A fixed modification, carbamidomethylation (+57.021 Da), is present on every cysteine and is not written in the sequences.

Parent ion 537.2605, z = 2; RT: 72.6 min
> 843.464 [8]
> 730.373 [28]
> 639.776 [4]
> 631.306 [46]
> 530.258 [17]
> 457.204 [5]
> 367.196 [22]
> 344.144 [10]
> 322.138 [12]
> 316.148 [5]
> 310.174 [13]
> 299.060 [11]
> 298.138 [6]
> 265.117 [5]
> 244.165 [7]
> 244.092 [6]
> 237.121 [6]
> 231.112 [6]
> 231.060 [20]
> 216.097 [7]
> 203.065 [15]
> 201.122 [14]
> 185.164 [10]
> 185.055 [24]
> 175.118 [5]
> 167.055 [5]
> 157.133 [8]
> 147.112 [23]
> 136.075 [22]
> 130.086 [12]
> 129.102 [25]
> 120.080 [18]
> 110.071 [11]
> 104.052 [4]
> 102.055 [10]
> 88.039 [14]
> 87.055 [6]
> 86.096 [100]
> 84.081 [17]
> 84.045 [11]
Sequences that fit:
#1 DDLVTYGYK (high)
Modifications: none
Chemical formula: C49H72N10O17
Theoretical neutral mass: 1072.5077 Da
Explained intensity: 73%
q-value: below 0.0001
Protein's organism: Mytilus edulis
Observed mass: 1072.506 Da
Residues whose order the peaks leave open: none
Explained peaks:
m/z 147.112: y1 +K
m/z 310.174: y2 +Y
m/z 367.196: y3 +G
m/z 530.258: y4 +Y
m/z 631.306: y5 +T
m/z 730.373: y6 +V
m/z 843.464: y7 +L
m/z 231.060: b2 +DD
m/z 344.144: b3 +L
m/z 129.102: y1-H2O
m/z 130.086: y1-NH3
m/z 88.039: a1
m/z 203.065: a2
m/z 316.148: a3
m/z 201.122: VT internal
m/z 237.121: TY-CO internal
m/z 265.117: TY internal
m/z 322.138: TYG internal
m/z 84.081: immonium K-NH3
m/z 86.096: immonium L/I
m/z 136.075: immonium Y

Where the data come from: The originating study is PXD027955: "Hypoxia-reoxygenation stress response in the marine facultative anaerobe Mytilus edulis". Source organism: Mytilus edulis. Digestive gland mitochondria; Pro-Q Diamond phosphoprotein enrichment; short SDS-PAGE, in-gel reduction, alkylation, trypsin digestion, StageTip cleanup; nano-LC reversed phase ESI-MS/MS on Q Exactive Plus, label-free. Digested with trypsin.